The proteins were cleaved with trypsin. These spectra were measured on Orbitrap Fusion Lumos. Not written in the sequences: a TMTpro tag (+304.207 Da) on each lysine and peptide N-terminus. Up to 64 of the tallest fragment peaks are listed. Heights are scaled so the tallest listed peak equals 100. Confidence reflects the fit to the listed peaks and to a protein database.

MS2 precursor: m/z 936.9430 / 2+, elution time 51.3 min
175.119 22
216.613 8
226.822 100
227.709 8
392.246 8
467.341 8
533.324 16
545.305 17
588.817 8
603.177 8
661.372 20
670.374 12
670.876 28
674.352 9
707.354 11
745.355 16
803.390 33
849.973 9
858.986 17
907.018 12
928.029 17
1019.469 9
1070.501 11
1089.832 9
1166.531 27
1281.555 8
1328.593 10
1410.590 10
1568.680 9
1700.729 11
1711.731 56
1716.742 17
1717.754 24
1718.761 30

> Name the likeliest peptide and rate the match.
SAEDFTDEEQIER [99%]

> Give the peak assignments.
{"175.119": "y1", "392.246": "b1", "545.305": "y4", "674.352": "y5", "707.354": "b4", "803.390": "y6", "1019.469": "y8", "1070.501": "b7", "1166.531": "y9", "1281.555": "y10", "1328.593": "b9", "1410.590": "y11"}